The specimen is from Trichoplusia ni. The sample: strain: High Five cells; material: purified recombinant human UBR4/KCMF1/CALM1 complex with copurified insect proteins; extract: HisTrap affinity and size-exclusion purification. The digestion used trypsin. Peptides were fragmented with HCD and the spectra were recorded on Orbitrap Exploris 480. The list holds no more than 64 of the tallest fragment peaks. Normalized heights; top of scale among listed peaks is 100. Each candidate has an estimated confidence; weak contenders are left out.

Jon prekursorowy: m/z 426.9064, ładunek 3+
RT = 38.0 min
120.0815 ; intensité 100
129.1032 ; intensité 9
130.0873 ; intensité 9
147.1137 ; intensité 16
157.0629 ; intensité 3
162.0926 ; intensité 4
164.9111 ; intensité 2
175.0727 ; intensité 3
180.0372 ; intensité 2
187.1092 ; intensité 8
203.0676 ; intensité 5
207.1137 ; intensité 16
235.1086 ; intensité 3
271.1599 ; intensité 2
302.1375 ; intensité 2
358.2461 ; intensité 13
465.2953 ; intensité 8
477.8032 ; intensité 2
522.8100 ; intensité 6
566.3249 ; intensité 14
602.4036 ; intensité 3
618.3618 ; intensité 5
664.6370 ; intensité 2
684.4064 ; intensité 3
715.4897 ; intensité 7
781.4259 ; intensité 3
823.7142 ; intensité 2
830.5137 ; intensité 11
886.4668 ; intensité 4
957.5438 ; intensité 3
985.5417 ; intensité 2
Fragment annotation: 120.0815 = imm F, 129.1032 = y1-H2O, 130.0873 = y1-NH3, 147.1137 = y1, 175.0727 = int SD-CO, 203.0676 = int SD, 207.1137 = a2, 235.1086 = b2, 302.1375 = int SDV, 358.2461 = y6^2, 465.2953 = y8^2, 522.8100 = y9^2, 566.3249 = y10^2, 602.4036 = y5, 715.4897 = y6, 830.5137 = y7
ID: FSDVDIRVTVK (very high, 99%)
Mods: none | Calculated monoisotopic mass: 1277.6980 Da | Explained intensity: 82% | Backbone bonds with an ion: 7 of 10 | Order taken from the database: R7-V10